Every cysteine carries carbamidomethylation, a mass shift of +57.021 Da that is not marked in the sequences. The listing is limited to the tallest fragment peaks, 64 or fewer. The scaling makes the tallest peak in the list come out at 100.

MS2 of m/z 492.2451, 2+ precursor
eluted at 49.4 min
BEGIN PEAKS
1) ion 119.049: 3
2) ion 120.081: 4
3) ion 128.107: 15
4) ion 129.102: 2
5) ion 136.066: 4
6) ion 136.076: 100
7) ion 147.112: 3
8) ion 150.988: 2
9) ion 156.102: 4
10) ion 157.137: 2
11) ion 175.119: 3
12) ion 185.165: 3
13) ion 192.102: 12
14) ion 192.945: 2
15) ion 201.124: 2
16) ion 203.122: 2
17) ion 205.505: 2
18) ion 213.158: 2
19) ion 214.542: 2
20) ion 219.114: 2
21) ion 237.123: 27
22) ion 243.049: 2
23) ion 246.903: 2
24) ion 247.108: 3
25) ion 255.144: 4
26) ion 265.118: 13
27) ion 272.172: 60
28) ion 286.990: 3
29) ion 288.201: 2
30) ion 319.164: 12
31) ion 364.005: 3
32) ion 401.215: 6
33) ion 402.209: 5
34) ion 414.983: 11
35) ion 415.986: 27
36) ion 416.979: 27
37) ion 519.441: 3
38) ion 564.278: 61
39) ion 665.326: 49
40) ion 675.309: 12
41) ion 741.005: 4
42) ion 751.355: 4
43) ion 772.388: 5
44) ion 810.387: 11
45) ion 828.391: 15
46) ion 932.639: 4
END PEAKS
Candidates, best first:
1. [Acetyl]-LYTYEPR - confident
Modifications: acetylation on the N-terminus; Molecular formula: C46H66N10O14; Monoisotopic mass: 982.4760 Da; Precursor mass error: -0.4 ppm; Intensity explained: 68%; Backbone bonds with an ion: 6 of 6; Measured neutral mass: 982.476 Da
Matched peaks: Imm-Y (136.076), y4+ (564.278), y2+ (272.172), y5+ (665.326), int(YT-CO) (237.123), a1+ (128.107), y6+ (828.391), int(YT) (265.118), b2+ (319.164), y3+ (401.215), y2-NH3+ (255.144), b1+ (156.102), y1+ (175.119), int(YT-H2O) (247.108)

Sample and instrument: Material from Homo sapiens was analysed. Digestion enzyme: trypsin. MS/MS fragmentation: HCD.